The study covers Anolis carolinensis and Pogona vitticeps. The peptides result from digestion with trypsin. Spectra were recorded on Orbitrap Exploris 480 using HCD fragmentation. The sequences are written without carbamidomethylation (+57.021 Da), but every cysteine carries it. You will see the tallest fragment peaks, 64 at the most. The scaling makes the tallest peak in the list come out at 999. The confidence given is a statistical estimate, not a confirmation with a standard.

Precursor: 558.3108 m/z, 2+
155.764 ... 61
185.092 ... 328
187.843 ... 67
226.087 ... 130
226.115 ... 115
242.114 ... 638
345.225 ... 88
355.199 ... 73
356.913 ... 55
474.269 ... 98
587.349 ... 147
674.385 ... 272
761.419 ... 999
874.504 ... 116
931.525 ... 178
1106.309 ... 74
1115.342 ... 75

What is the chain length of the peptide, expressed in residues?
Its length is 11 residues.

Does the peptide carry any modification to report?
Yes, it bears acetylation on the N-terminus.

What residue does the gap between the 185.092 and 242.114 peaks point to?
Taking the difference yields 57.022, in agreement with glycine (G), residue mass 57.021.

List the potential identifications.
[Acetyl]-AAGLSSLEAVR
Match probability: 99%

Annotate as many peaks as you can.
{"185.092": "b2", "242.114": "b3", "345.225": "y3", "355.199": "b4", "474.269": "y4", "587.349": "y5", "674.385": "y6", "761.419": "y7", "874.504": "y8", "931.525": "y9"}

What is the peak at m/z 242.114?
The ion b3 accounts for m/z 242.114: the first 3 residues (AAG), charge 1+.

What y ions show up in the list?
y3, y4, y5, y6, y7, y8 and y9.

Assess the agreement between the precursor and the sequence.
m/z calculated: 558.3064. Resulting error: +7.9 ppm.

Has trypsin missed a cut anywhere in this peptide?
No missed sites.